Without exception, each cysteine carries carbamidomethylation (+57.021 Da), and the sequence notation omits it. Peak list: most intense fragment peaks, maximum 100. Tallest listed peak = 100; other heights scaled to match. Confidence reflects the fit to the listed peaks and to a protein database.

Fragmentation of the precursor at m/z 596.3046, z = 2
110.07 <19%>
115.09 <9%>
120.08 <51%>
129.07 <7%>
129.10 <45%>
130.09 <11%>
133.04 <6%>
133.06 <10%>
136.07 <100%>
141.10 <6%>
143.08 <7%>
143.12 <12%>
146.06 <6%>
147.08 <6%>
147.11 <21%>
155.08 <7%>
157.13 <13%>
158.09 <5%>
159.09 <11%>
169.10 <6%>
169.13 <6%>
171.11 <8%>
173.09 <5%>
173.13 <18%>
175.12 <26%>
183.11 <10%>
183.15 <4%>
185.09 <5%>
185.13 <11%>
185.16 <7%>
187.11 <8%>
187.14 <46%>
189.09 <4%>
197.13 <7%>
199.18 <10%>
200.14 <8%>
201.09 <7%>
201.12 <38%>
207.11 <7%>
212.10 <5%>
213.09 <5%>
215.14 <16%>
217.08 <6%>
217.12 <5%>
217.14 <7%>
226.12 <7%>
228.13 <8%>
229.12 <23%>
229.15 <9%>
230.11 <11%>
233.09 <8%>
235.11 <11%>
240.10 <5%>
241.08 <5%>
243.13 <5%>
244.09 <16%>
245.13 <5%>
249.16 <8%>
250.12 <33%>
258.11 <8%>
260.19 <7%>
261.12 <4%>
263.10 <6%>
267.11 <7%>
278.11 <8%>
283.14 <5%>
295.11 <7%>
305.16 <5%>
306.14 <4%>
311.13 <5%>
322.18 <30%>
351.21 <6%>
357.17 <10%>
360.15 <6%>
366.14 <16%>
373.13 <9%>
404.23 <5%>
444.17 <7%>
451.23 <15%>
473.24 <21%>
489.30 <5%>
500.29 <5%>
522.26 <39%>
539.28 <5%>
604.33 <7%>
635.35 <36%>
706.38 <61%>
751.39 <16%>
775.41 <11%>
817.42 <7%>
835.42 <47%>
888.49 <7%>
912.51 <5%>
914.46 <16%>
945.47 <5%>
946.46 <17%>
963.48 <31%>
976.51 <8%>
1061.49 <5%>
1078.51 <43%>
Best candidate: IDQEALAEFR
ID confidence: 99%
Also possible: none in contention
PTMs: none
Molecular formula: C52H82N14O18
Matched intensity: 38%
Backbone bonds with an ion: 9 of 9
Neutral mass: 1190.595 Da
Stretches of unproven order: none
Marked peaks: y1 175.12 | y2 322.18 | y3 451.23 | y4 522.26 | y5 635.35 | y6 706.38 | y7 835.42 | y8 963.48 | y9 1078.51 | b2 229.12 | b3 357.17 | y1-NH3 158.09 | y2-NH3 305.16 | y7-H2O 817.42 | y8-H2O 945.47 | y8-NH3 946.46 | y8-H2O++ 473.24 | y9-NH3 1061.49 | a2 201.12 | int(DQE) 373.13 | immonium F 120.08

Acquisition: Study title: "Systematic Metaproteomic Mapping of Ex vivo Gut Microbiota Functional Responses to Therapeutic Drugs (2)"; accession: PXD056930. Recorded for this sample: organism: human gut metagenome; material: feces (ex vivo cultured gut microbiota). Protease used: trypsin. The peptide ions were fragmented by HCD; the mass spectrometer was Orbitrap Exploris 480.